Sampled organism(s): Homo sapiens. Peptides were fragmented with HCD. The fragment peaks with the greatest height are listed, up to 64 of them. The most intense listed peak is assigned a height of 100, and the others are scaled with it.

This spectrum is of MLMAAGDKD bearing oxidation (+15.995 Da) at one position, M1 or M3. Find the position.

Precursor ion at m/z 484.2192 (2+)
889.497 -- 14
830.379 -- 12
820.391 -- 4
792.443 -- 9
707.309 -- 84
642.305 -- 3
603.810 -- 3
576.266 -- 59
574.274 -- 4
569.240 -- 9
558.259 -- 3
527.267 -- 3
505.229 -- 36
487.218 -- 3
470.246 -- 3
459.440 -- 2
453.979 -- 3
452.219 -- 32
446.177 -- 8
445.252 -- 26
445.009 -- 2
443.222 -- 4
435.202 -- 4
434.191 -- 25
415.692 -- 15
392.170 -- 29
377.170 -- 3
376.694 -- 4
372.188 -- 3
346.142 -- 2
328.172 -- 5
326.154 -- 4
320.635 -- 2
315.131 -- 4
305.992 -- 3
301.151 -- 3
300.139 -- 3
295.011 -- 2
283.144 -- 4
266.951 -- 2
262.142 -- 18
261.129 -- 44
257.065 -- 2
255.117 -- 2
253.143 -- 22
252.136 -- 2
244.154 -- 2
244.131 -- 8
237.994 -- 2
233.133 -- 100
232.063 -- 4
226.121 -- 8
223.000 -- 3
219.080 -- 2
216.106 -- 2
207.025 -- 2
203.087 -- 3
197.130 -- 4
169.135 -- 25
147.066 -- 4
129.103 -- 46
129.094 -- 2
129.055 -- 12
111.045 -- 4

ion(s): b2 at 261.129, y7 at 707.309 and y8 at 820.391 | fits: M1 | does not fit: M3. Modification site M1, peptide M(+15.99)LMAAGDKD.

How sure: 0.99
Labelled peaks:
233.133 a2
707.309 y7
576.266 y6
261.129 b2
505.229 y5
452.219 prec-CH4SO^2
392.170 b3
434.191 y4
262.142 y2
244.131 y2-H2O
328.172 b3-CH4SO
820.391 y8
315.131 int AAGD
197.130 b2-CH4SO
377.170 y3
558.259 y6-H2O
487.218 y5-H2O
301.151 int GDK
527.267 b6-CH4SO
372.188 int AGDK
203.087 int MA
470.246 b5-CH4SO